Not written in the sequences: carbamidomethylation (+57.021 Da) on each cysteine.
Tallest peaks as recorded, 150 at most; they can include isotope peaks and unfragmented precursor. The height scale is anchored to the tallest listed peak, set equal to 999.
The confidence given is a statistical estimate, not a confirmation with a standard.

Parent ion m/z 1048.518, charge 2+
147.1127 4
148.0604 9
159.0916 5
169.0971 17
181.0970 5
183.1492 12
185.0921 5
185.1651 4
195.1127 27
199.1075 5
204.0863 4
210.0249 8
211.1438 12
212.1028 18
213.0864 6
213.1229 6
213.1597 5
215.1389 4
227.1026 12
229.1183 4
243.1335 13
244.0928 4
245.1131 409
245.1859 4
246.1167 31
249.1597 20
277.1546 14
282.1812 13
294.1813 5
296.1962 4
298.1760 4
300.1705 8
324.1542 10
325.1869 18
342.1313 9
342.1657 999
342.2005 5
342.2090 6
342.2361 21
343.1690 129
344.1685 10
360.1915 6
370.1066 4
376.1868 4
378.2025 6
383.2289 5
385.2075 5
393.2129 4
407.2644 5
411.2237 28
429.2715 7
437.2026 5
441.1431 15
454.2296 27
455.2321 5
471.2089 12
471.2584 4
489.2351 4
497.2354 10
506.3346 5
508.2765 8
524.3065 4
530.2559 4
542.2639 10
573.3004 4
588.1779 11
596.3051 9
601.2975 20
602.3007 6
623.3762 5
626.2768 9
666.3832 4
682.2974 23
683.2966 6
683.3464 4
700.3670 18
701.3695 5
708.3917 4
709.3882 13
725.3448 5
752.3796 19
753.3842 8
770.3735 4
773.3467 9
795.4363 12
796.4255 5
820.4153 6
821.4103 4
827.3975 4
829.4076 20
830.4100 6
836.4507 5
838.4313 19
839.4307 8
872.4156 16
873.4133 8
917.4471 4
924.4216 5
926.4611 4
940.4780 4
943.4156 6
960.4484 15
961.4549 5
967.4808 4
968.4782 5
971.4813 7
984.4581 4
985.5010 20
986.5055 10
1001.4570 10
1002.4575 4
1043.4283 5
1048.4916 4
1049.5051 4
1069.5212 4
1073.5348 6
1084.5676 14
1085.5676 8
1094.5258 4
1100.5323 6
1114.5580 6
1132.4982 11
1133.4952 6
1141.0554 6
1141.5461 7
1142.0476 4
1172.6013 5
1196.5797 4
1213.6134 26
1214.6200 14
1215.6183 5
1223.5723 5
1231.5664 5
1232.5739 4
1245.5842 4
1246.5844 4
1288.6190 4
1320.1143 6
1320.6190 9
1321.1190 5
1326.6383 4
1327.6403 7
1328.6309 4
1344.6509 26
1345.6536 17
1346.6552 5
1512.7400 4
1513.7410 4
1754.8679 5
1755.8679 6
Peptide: LVGDPNLEFVEMPALEPPE
Estimated probability: 99%
Modifications: none
Chemical formula: C95H146N20O31S
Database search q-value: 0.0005
Protein match: GTP-binding nuclear protein (PLOB_00011295, A0ABN8NFA2)
Neutral mass: 2095.021 Da
Cleavage: one end was not made by the enzyme
Order not fixed by the main ion series: L1-V2, G3-D4, P5-N6, P13-A14
Labelled peaks:
mz,ion
342.1657,y3
245.1131,y2
246.1167,y2 isotope
411.2237,internal PALE
454.2296,internal PNLE
195.1127,internal PP
1344.6509,b12
1213.6134,b11
985.5010,b9
601.2975,internal PNLEF
838.4313,b8
752.3796,y7
700.3670,internal PNLEFV
212.1028,internal PN
325.1869,internal PNL
1345.6536,b12 isotope
169.0971,internal PA
1214.6200,b11 isotope
1084.5676,b10
282.1812,internal PAL
243.1335,internal LE
709.3882,b7
471.2089,y4
227.1026,y2-H2O
986.5055,b9 isotope
324.1542,y3-H2O
596.3051,b6
148.0604,y1
1085.5676,b10 isotope
753.3842,y7 isotope
508.2765,internal PALEP
839.4307,b8 isotope
213.0864,internal DP
1755.8679,b16 isotope
602.3007,internal PNLEF isotope
820.4153,b8-H2O
455.2321,internal PNLE isotope
1754.8679,b16
1215.6183,b11 2nd isotope
1346.6552,b12 2nd isotope
213.1597,b2
185.0921,internal DP-CO
385.2075,b4
701.3695,internal PNLEFV isotope
968.4782,b9-NH3
1512.7400,b14
215.1389,internal LE-CO
1326.6383,b12-H2O
376.1868,internal EFV
1196.5797,b11-NH3
185.1651,a2
229.1183,internal VE
1513.7410,b14 isotope
967.4808,b9-H2O

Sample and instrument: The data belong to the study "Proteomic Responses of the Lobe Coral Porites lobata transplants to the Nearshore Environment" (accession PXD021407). Biological source: Porites lobata. Experimental condition: material: coral fragment; extract: host S9 post-mitochondrial protein fraction, tryptic digest. For digestion, trypsin was used. Mass spectrometer Q Exactive, fragmentation HCD.